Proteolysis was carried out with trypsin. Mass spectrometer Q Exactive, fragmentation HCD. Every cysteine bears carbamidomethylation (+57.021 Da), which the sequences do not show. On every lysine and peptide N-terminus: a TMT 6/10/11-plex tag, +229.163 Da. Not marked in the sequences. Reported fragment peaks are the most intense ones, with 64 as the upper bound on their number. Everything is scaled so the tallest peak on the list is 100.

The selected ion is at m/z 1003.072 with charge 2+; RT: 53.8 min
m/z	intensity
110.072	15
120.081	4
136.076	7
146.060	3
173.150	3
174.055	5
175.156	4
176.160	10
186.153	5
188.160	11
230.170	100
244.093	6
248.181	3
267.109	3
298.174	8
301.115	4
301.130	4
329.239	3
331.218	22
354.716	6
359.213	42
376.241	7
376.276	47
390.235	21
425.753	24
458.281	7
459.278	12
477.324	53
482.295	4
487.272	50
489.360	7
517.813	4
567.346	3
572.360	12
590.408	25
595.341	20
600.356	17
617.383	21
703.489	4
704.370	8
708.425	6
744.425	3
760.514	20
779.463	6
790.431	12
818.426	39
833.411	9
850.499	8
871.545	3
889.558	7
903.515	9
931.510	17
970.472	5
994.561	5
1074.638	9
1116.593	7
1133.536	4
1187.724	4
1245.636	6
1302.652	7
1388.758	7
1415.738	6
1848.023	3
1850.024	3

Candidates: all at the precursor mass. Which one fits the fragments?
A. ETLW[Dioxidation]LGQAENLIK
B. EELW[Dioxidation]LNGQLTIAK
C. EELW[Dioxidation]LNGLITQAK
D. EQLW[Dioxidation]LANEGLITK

D - EQLW[Dioxidation]LANEGLITK. The b and y ions that match come to 3 for A, 2 for B, 2 for C and 17 for D.

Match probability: 0.90
Interpreted peaks: intact tag = 230.170 | internal NE = 244.093 | internal NEG = 301.115 | a1 = 331.218 | b1 = 359.213 | y1 = 376.276 | a2 = 459.278 | y2 = 477.324 | b2 = 487.272 | a3 = 572.360 | y3 = 590.408 | b3 = 600.356 | y4 = 703.489 | y5 = 760.514 | a4 = 790.431 | b4 = 818.426 | y6-H2O = 871.545 | y6 = 889.558 | a5 = 903.515 | b5 = 931.510 | parent-NH3 2+ = 994.561 | y8 = 1074.638 | b7 = 1116.593 | y9 = 1187.724 | b8 = 1245.636 | b9 = 1302.652 | y10-NH3 = 1388.758 | b10 = 1415.738